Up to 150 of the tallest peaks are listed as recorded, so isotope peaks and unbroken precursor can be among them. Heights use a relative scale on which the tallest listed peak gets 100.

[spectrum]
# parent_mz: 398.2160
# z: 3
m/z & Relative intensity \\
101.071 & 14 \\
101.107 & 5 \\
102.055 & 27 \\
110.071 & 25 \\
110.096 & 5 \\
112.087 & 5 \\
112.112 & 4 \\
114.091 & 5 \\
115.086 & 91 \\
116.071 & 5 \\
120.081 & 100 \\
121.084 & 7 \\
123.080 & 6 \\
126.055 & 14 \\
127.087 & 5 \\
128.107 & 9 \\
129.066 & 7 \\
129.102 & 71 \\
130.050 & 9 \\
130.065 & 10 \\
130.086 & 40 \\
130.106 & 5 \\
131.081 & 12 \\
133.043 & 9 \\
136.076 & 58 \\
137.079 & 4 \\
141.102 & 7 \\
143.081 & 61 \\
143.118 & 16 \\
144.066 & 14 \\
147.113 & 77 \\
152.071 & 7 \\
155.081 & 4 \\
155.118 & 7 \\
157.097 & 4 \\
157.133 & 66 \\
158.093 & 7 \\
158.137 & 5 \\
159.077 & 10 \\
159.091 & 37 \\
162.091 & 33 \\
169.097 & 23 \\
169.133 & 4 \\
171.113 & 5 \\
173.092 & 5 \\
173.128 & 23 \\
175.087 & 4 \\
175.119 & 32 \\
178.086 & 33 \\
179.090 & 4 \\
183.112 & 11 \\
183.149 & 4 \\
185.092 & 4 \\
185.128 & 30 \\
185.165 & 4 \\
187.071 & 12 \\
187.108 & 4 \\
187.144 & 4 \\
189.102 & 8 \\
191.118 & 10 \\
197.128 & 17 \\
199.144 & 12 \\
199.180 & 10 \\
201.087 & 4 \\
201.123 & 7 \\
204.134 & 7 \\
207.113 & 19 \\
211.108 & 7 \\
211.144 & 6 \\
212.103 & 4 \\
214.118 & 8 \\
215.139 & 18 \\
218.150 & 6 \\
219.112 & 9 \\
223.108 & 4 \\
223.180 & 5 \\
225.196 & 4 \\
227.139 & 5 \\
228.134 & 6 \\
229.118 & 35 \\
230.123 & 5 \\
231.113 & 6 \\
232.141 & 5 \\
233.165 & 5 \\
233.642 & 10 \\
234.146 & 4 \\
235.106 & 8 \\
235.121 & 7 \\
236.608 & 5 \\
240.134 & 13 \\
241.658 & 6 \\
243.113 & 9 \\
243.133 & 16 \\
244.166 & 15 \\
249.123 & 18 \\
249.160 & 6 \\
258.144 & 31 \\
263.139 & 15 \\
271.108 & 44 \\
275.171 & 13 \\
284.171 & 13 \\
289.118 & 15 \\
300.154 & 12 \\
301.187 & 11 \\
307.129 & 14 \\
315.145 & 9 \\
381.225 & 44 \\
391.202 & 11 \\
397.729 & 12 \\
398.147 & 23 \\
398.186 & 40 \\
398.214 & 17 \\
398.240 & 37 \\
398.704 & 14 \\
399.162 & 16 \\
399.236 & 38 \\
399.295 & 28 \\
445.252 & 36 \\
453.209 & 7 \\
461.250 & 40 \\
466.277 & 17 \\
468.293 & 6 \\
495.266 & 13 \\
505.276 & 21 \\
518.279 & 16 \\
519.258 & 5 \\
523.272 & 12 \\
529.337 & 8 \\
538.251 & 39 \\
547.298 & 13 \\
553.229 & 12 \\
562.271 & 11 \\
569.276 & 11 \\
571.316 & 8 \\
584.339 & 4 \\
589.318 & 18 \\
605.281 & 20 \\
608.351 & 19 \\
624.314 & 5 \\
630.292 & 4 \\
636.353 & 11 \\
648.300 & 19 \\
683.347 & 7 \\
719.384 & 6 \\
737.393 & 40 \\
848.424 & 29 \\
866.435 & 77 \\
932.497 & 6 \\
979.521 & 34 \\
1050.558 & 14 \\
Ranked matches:
- AAALEELNPHK | 0.99
Modifications: none
Theoretical neutral mass: 1191.6248 Da
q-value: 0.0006
Precursor neutral mass: 1191.626 Da
Order not fixed by the main ion series: none
Interpreted peaks: {"101.107": "immonium K", "102.055": "immonium E", "110.071": "immonium H", "115.086": "a2", "129.102": "y1-H2O", "130.086": "y1-NH3", "143.081": "b2", "147.113": "y1", "191.118": "y3 2+", "214.118": "b3", "284.171": "y2", "381.225": "y3", "398.214": "precursor 3+", "495.266": "y4", "608.351": "y5", "719.384": "y6-H2O", "737.393": "y6", "848.424": "y7-H2O", "866.435": "y7", "979.521": "y8", "1050.558": "y9"}

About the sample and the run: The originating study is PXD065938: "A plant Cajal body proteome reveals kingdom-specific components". Source organism: Nicotiana benthamiana. The study isolates plant Cajal bodies from Nicotiana benthamiana leaves by fluorescence-activated nuclei and particle sorting of coilin-GFP-labelled particles and profiles them by label-free proteomics against nuclear input and negative-control samples. TurboID proximity labelling with Cajal body proteins as baits, against free TurboID, complements the isolated proteome. The deposited runs are search-engine peak list partitions, each pooling spectra from all samples of one experiment. Sample conditions: material: leaf nuclear fractions and isolated Cajal bodies; extract: fluorescence-activated sorted nuclei and particles, crosslink reversed; method: label-free, Orbitrap Exploris 480, top20 HCD; pooled peak list. The proteins underwent trypsin digestion. Processing: isotope clusters collapsed and converted to charge 1; other peaks left as measured.